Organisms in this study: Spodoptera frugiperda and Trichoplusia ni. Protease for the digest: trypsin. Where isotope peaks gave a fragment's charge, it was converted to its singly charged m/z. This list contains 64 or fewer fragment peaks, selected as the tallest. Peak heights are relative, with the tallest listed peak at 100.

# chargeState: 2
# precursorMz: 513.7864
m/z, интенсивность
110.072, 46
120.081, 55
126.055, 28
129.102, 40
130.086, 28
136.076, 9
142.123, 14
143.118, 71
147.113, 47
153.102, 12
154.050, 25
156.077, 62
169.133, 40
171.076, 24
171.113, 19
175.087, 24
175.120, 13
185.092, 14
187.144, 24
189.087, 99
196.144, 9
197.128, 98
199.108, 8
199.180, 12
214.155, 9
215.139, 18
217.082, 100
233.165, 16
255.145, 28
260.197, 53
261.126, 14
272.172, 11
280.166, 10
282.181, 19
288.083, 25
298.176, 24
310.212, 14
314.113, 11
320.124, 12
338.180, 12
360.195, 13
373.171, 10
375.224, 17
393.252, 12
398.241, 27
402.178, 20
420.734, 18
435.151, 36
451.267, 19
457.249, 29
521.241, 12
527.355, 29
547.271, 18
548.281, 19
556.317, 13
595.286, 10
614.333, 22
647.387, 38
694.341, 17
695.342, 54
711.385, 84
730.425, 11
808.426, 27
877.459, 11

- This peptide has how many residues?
  The peptide is 9 residues long.

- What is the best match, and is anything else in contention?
  LTTPVLM[+15.9949]VH
Confidence: confident
Other candidates: -

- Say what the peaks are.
  110.072 [imm H] | 156.077 [y1] | 187.144 [a2] | 197.128 [b2-H2O] | 215.139 [b2] | 255.145 [y2] | 298.176 [b3-H2O] | 310.212 [internal-PVL] | 338.180 [y3-CH4SO] | 360.195 [internal-VLM[+15.9949]] | 402.178 [y3] | 451.267 [y4-CH4SO] | 457.249 [y8++] | 556.317 [internal-PVLM[+15.9949]V] | 614.333 [y5] | 647.387 [y6-CH4SO] | 711.385 [y6]

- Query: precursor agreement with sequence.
  Calc. m/z 513.7863, error +0.3 ppm.

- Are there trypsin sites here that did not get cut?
  No missed sites.